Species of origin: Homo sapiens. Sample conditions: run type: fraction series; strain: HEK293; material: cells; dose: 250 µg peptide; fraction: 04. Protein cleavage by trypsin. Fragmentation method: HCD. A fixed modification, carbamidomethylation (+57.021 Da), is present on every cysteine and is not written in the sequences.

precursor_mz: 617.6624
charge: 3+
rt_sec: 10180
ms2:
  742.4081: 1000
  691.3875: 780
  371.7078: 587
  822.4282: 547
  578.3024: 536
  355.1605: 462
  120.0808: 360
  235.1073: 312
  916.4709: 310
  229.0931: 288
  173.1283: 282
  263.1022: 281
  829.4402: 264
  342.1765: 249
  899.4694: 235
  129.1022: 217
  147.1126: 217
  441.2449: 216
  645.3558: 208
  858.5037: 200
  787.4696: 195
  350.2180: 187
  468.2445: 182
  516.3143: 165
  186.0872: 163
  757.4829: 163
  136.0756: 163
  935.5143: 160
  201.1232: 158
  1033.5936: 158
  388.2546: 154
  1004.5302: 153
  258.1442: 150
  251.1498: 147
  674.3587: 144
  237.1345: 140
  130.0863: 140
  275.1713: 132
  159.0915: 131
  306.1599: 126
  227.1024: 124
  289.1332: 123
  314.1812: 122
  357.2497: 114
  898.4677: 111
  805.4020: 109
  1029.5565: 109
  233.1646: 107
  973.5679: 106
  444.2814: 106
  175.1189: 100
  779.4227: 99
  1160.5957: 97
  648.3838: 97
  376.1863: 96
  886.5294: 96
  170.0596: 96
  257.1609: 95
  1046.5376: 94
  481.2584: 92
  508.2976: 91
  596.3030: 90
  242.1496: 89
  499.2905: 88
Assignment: (+43.01)-ANIVHLMLSSPEQIQK, 99%
Elemental formula: C80H135N23O25S | Precursor error: -3.6 ppm | Share of listed intensity explained: 71% | Protein: Exportin-2 (CSE1L, P55060) | Taxon: Homo sapiens
Peak assignments: 129.1022 (y1-H2O); 130.0863 (y1-NH3); 147.1126 (y1); 173.1283 (int LS-CO); 201.1232 (int LS); 227.1024 (int PE); 229.0931 (b2); 237.1345 (int VH); 242.1496 (int QI); 251.1498 (int HL); 257.1609 (y2-H2O); 258.1442 (y2-NH3); 275.1713 (y2); 314.1812 (a3); 342.1765 (b3); 350.2180 (int IVH); 355.1605 (int PEQ); 371.7078 (y6 2+); 388.2546 (y3); 441.2449 (b4); 468.2445 (int PEQI); 481.2584 (int VHLM); 499.2905 (y4-NH3); 516.3143 (y4); 578.3024 (b5); 596.3030 (int PEQIQ); 645.3558 (y5); 674.3587 (b6-NH3); 691.3875 (b6); 742.4081 (y6); 805.4020 (b7-NH3); 822.4282 (b7); 829.4402 (y7); 898.4677 (y8-H2O); 916.4709 (y8); 935.5143 (b8); 1004.5302 (b9-H2O); 1029.5565 (y9); 1160.5957 (y10)